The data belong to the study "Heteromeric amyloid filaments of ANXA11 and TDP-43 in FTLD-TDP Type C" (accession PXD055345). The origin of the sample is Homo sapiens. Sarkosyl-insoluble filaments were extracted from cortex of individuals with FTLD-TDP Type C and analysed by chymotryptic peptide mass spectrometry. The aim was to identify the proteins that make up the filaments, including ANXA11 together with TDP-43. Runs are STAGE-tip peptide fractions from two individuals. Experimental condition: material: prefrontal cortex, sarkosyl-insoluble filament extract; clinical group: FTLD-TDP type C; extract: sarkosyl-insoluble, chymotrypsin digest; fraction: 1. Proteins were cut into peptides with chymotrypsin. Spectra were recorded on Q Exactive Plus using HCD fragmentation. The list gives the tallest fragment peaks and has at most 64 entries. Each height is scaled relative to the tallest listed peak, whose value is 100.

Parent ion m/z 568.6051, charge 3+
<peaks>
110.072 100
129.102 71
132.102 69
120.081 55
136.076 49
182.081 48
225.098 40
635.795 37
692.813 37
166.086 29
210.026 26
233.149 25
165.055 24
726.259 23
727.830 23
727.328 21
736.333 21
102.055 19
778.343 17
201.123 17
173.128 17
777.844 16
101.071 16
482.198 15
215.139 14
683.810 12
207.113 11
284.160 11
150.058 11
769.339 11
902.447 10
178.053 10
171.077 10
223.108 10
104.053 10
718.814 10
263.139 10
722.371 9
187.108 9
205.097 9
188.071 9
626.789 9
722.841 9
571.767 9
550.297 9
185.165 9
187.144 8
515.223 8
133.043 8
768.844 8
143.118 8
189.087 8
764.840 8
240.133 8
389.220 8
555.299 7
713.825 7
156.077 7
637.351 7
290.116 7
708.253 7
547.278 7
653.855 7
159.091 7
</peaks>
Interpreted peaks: 132.10 is y1+ +L, 233.15 is y2+ +T, 547.28 is y9++, 225.10 is b2+ +HS, 482.20 is b4+ +QE, 726.26 is b6+ +ED, 515.22 is b8++ +FR, 571.77 is b9++ +L, 635.80 is b10++ +Q, 692.81 is b11++ +N, 736.33 is b12++ +S, 215.14 is y2-H2O+, 708.25 is b6-H2O+, 626.79 is b10-H2O++, 683.81 is b11-H2O++, 727.33 is b12-H2O++, 777.84 is b13-H2O++, 778.34 is b13-NH3++, 171.08 is int. ST-H2O, 189.09 is int. ST, 101.07 is imm(Q), 102.06 is imm(E), 110.07 is imm(H), 120.08 is imm(F), 727.83 is b12-H2O++ iso1
Possible peptides:
- HSQEEDFRLQNSTL: 99%
Molecular formula: C71H110N22O27 | Theoretical neutral mass: 1702.7911 Da | Explained intensity: 53% | Backbone bonds with an ion: 10 of 13 | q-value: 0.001 | Organism: Homo sapiens | Precursor neutral mass: 1702.793 Da | Order not fixed by the main ion series: H1-S2, Q3-E4, F7-R8